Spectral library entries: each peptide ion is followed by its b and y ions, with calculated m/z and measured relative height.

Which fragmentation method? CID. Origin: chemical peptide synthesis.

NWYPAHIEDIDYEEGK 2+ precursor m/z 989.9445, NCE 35
#1 1515.696|100 (y(13))
#2 839.883|84 (y(14)^2)
#3 758.352|59 (y(13)^2)
#4 464.193|32 (b(3))
#5 1517.670|32 (b(12))
#6 853.394|31 (y(7))
#7 625.283|30 (y(5))
#8 1097.463|26 (y(9))
#9 1210.547|26 (y(10))
#10 1126.495|21 (b(9))
#11 1354.606|20 (b(11))
#12 1347.606|19 (y(11))
#13 968.421|16 (y(8))
#14 740.310|15 (y(6))
#15 882.426|15 (b(7))
#16 674.307|13 (y(11)^2)
#17 932.923|11 (y(15)^2)
#18 1239.579|11 (b(10))
#19 759.338|10 (b(12)^2)
#20 769.342|9 (b(6))
#21 1646.712|7 (b(13))
#22 1775.755|7 (b(14))
#23 301.130|6 (b(2))
#24 1418.643|6 (y(12))
#25 1678.760|6 (y(14))
#26 1011.468|5 (b(8))
#27 333.177|4 (y(3))
#28 709.825|4 (y(12)^2)
#29 462.219|3 (y(4))
#30 823.860|1 (b(13)^2)
#31 916.892|1 (b(15)^2)
#32 1832.776|1 (b(15))

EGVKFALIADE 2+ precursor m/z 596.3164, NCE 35
#1 858.508|100 (b(8))
#2 334.124|64 (y(3))
#3 929.545|61 (b(9))
#4 263.087|47 (y(2))
#5 447.209|43 (y(4))
#6 745.424|33 (b(7))
#7 522.790|31 (b(10)^2)
#8 560.293|23 (y(5))
#9 1044.572|21 (b(10))
#10 632.340|14 (b(6))
#11 561.303|11 (b(5))
#12 429.758|9 (b(8)^2)
#13 778.398|9 (y(7))
#14 906.493|9 (y(8))
#15 465.276|6 (b(9)^2)
#16 187.071|5 (b(2))
#17 531.795|4 (y(10)^2)
#18 631.330|4 (y(6))
#19 414.235|3 (b(4))
#20 503.284|3 (y(9)^2)
#21 286.140|2 (b(3))
#22 453.750|2 (y(8)^2)
#23 316.674|1 (b(6)^2)

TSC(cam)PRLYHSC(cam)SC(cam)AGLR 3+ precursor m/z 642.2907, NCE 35
#1 788.877|100 (y(13)^2)
#2 868.893|75 (y(14)^2)
#3 910.387|73 (y(8))
#4 663.324|54 (y(6))
#5 823.355|52 (y(7))
#6 508.243|41 (b(8)^2)
#7 551.759|41 (b(9)^2)
#8 878.419|35 (b(7))
#9 631.774|28 (b(10)^2)
#10 912.409|28 (y(15)^2)
#11 605.758|24 (y(10)^2)
#12 1015.478|22 (b(8))
#13 524.227|19 (y(9)^2)
#14 576.292|15 (y(5))
#15 875.877|14 (b(15)^2)
#16 455.697|13 (y(8)^2)
#17 790.824|13 (b(13)^2)
#18 819.335|13 (b(14)^2)
#19 416.262|11 (y(4))
#20 755.305|10 (b(12)^2)
#21 345.224|9 (y(3))
#22 412.181|8 (y(7)^2)
#23 446.170|6 (b(4))
#24 602.271|6 (b(5))
#25 662.300|6 (y(11)^2)
#26 715.356|6 (b(6))
#27 301.639|5 (b(5)^2)
#28 675.290|5 (b(11)^2)
#29 1047.446|5 (y(9))
#30 740.351|4 (y(12)^2)
#31 349.118|3 (b(3))
#32 358.181|3 (b(6)^2)
#33 1102.510|3 (b(9))
#34 189.087|1 (b(2))
#35 332.166|1 (y(6)^2)